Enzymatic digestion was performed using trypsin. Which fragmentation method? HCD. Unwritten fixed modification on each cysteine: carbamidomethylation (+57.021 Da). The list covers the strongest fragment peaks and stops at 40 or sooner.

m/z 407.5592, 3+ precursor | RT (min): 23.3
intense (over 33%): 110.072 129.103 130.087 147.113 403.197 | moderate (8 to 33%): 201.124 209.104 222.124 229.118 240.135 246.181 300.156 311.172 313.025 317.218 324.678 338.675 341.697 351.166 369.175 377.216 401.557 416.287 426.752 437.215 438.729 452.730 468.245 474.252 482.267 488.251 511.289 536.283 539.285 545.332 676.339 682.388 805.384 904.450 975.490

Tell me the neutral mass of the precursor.
Neutral mass = 3 × (m/z − 1.00728) = 1219.656 Da.

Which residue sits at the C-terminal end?
That is lysine (K).

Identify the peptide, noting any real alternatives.
[Gln->pyro-Glu]-QKEVAHEVAVK
Chance of being right: 99%
Alternative assignments: n/a

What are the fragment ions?
129.103 (y1-H2O); 110.072 (H immonium); 130.087 (y1-NH3); 147.113 (y1); 403.197 (b7 2+); 240.135 (b2); 545.332 (y5); 341.697 (y6 2+); 975.490 (b9); 488.251 (b9 2+); 676.339 (b6); 338.675 (b6 2+); 377.216 (y7 2+); 246.181 (y2); 805.384 (b7); 416.287 (y4); 482.267 (y9-H2O 2+); 437.215 (int(EVAH)); 317.218 (y3); 539.285 (b5); 351.166 (b3-H2O); 201.124 (int(EV-CO)); 468.245 (b4); 369.175 (b3); 452.730 (b8 2+); 426.752 (y8 2+); 222.124 (b2-H2O); 209.104 (int(AH)); 904.450 (b8); 300.156 (int(EVA)); 682.388 (y6); 401.557 (parent-H2O 3+); 511.289 (a5); 229.118 (int(EV))

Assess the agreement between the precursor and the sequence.
Since the calculated m/z is 407.5593, the error works out to -0.3 ppm.

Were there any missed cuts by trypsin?
Missed cleavages: 1; C-terminal to K2.

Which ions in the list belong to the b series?
b2, b3, b4, b5, b6, b7, b8 and b9.